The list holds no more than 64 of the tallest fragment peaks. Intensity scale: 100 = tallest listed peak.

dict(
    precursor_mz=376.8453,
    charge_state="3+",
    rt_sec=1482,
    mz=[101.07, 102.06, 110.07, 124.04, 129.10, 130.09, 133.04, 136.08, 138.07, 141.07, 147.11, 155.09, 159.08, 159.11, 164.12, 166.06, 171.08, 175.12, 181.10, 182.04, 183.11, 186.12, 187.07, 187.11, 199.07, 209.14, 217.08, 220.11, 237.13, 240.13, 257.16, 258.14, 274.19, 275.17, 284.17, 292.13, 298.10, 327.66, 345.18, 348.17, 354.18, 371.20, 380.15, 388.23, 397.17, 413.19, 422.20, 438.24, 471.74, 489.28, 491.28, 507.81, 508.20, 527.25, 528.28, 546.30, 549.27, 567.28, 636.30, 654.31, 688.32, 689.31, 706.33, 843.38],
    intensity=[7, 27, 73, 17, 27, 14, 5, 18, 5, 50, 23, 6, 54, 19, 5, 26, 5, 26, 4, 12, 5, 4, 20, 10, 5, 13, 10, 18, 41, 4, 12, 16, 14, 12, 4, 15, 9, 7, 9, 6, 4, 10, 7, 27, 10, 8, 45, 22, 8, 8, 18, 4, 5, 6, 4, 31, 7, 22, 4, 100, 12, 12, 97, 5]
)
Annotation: 175.12 (y1), 274.19 (y2), 388.23 (y3), 489.28 (y4), 546.30 (y5), 706.33 (y6), 843.38 (y7), 422.20 (y7^2), 471.74 (y8^2), 187.07 (b2), 257.16 (y2-NH3), 371.20 (y3-NH3), 528.28 (y5-H2O), 688.32 (y6-H2O), 689.31 (y6-NH3), 413.19 (y7-H2O^2), 527.25 (y9-H2O^2), 159.08 (a2), 258.14 (a3), 209.14 (VH-CO internal), 237.13 (VH internal), 298.10 (HC[Carbamidomethyl] internal), 397.17 (VHC[Carbamidomethyl] internal), 102.06 (E immonium), 110.07 (H immonium), 133.04 (C(cam) immonium)
Best hit: GEVHC[Carbamidomethyl]GTNVR [99%]
Elemental formula: C44H73N17O16S
Share of listed intensity explained: 52%
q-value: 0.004
Measured neutral mass: 1127.514 Da
Specificity: one end was not made by the enzyme

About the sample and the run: Digestion enzyme: trypsin. Measured on Q Exactive (HCD).